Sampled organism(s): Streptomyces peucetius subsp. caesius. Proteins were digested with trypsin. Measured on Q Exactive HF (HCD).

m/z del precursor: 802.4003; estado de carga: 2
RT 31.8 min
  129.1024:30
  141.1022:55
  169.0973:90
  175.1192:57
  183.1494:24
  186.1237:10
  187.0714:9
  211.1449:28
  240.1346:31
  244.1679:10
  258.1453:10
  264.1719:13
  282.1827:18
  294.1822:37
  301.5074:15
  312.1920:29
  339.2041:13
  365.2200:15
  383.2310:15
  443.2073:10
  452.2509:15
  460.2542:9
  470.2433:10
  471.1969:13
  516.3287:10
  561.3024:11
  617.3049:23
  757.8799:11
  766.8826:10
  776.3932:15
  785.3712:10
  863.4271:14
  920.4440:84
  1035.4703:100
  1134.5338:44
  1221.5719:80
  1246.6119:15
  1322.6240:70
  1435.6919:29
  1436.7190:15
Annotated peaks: 175.12 [y1 +R], 460.25 [y4 +GLD], 561.30 [y5 +T], 776.39 [y7 +SQ], 863.43 [y8 +S], 920.44 [y9 +G], 1035.47 [y10 +D], 1134.53 [y11 +V], 1221.57 [y12 +S], 1322.62 [y13 +T], 1435.69 [y14 +L], 766.88 [y15 2+ +P], 169.10 [b2 +AP], 282.18 [b3 +L], 383.23 [b4 +T], 757.88 [y15-H2O 2+], 264.17 [b3-H2O], 365.22 [b4-H2O], 452.25 [b5-H2O], 141.10 [a2], 183.15 [int(PL-CO)], 211.14 [int(PL)], 294.18 [int(PLT-H2O)], 312.19 [int(PLT)]
Plausible peptides:
* APLTSVDGSSQTGLDR (99%)
Chemical formula: C65H110N20O27
Mass error: +0.7 ppm
Share of listed intensity explained: 79%
Cleavages seen: 12 of 15
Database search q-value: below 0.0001
Observed mass: 1602.786 Da
Stretches of unproven order: S10-Q11, G13-D15